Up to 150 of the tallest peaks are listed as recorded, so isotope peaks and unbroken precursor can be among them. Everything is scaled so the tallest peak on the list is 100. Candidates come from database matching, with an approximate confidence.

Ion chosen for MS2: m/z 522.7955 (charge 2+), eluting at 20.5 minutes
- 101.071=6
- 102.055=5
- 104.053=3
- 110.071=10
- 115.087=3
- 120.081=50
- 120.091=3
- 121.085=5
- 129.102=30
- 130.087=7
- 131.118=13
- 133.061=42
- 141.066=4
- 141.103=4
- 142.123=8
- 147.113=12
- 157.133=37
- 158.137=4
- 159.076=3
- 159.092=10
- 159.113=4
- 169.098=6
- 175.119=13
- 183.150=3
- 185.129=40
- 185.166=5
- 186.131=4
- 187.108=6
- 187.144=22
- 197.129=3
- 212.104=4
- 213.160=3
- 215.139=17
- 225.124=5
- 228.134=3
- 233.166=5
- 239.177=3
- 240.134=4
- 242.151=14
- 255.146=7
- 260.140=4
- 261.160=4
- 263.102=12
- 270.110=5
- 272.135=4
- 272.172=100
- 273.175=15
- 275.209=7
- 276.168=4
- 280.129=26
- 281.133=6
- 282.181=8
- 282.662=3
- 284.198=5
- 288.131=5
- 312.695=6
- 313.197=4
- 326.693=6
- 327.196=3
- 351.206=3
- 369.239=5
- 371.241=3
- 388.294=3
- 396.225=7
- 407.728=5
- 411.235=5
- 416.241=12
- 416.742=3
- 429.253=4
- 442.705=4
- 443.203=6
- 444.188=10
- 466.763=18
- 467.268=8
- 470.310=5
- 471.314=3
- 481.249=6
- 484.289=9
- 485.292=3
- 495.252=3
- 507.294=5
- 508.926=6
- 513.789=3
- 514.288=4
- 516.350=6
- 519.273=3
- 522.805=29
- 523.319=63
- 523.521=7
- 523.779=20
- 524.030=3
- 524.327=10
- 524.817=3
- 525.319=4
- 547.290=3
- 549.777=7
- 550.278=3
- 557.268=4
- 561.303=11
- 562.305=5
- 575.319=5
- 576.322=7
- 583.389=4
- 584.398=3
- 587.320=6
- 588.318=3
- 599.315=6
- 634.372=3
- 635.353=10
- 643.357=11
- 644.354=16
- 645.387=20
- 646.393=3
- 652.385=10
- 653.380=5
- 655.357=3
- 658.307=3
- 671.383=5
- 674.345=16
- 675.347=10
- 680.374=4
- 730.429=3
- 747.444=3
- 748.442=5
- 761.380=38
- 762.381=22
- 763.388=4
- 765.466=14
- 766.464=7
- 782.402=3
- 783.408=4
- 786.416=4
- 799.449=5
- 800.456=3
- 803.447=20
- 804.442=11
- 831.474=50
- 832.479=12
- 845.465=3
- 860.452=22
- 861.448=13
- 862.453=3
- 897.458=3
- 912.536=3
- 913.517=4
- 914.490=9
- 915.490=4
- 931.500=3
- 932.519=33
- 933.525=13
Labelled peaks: 133.061 (y1), 280.129 (y2), 561.303 (y5), 803.447 (y7), 931.500 (y8), 242.151 (b2), 484.289 (b4), 652.385 (b6), 326.693 (b6++), 765.466 (b7), 912.536 (b8), 263.102 (y2-NH3), 786.416 (y7-NH3), 225.124 (b2-NH3), 282.662 (b5-NH3++), 634.372 (b6-H2O), 635.353 (b6-NH3), 748.442 (b7-NH3), 513.789 (precursor-H2O++), 514.288 (precursor-NH3++), 282.181 (int. PAL), 396.225 (int. NPAL), 411.235 (int. KNPA), 429.253 (int. PALF), 101.071 (Q immonium), 120.081 (F immonium), 121.085 (F immonium 13C), 281.133 (y2 13C), 327.196 (b6++ 13C), 485.292 (b4 13C), 562.305 (y5 13C), 766.464 (b7 13C)
Putative peptide: IQKNPALFN
Reliability: 0.99
Error: +0.1 ppm | Explained intensity: 22% | Bond coverage: 6 of 8 | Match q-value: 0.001 | Termini: one end was not made by the enzyme

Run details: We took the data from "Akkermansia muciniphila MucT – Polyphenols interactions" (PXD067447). Taxon: Akkermansia muciniphila ATCC BAA-835. Sample conditions: strain: MucT (ATCC BAA-835); material: cells; medium: basal medium; treatment: vehicle control; time: 21 h. Cleavage enzyme: trypsin. How were the spectra acquired? On Orbitrap Exploris 480, using HCD.